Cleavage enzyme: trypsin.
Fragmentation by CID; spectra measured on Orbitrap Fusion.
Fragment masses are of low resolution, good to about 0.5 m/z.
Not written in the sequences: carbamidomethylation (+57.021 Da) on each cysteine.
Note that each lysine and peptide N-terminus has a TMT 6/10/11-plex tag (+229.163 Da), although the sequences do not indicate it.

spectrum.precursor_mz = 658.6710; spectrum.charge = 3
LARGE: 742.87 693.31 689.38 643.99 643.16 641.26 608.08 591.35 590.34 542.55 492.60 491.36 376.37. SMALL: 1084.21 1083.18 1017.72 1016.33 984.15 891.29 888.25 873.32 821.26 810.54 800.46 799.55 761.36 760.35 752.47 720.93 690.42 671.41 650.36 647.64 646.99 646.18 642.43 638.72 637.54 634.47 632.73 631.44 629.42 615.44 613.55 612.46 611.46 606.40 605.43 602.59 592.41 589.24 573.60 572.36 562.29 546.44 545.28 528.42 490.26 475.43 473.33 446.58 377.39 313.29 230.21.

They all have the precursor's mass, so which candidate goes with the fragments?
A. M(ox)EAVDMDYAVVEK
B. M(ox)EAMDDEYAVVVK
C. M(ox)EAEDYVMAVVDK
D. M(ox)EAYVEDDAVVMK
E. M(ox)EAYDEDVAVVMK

Candidate C: M(ox)EAEDYVMAVVDK. Matched b and y fragment ions: 4 for A, 4 for B, 12 for C, 7 for D and 5 for E.

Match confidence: 99%
Peaks accounted for: y1 +K (376.37), y2 +D (491.36), y3 +V (590.34), y4 +V (689.38), y5 +A (760.35), b7(2+) (542.55), b8(2+) +M (608.08), b9(2+) +A (643.16), b10(2+) +V (693.31), y2-H2O (473.33), y3-H2O (572.36), y1 isotope (377.39), y3 isotope (591.35), y4 isotope (690.42), y5 isotope (761.36)